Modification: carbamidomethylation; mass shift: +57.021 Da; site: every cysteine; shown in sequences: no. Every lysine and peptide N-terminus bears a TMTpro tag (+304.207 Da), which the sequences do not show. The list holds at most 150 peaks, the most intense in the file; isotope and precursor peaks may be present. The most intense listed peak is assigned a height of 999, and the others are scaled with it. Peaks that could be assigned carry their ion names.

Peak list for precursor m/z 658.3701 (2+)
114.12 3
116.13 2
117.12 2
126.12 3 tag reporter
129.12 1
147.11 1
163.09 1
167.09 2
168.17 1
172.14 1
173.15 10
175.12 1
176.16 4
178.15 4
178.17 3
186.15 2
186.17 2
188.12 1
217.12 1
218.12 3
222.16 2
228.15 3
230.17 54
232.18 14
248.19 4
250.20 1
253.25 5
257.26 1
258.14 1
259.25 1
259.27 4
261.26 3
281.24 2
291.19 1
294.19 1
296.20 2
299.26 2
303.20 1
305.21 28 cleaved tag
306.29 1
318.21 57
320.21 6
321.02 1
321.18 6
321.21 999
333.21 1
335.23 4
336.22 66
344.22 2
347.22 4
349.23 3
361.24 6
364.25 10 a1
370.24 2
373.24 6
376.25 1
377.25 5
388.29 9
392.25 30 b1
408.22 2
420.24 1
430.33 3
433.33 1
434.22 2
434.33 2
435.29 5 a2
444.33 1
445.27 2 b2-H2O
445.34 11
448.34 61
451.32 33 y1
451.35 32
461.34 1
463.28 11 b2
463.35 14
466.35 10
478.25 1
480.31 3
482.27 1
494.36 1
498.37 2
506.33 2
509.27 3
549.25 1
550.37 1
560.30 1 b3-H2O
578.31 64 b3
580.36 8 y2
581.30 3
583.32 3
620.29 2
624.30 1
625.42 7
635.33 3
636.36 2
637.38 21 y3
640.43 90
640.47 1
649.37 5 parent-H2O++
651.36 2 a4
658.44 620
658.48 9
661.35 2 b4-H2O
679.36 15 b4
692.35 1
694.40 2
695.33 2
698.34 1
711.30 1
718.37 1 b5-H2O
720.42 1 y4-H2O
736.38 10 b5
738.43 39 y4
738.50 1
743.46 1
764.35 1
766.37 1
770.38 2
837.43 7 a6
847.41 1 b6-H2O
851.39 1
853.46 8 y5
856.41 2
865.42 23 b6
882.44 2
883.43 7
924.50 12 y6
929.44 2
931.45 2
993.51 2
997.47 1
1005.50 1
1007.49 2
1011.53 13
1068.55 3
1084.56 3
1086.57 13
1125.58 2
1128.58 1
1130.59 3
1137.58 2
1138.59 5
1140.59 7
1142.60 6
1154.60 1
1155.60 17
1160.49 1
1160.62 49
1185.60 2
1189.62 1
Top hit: SADTGEK (prob. 0.90)
Elemental formula: C43[13C]14H96N10[15N]4O20 | Calculated monoisotopic mass: 1314.7276 Da | Precursor mass error: -1.5 ppm | Share of listed intensity explained: 13% | Bond coverage: 6 of 6 | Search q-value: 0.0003 | Source protein: Intermembrane lipid transfer protein VPS13C (VPS13C, Q709C8) | Residues: 463-469 | Measured neutral mass: 1314.726 Da | Order not fixed by the main ion series: none

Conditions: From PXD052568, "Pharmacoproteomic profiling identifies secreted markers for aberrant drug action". Material from Homo sapiens was analysed. Experimental condition: strain: HepaRG. The sample was digested using trypsin.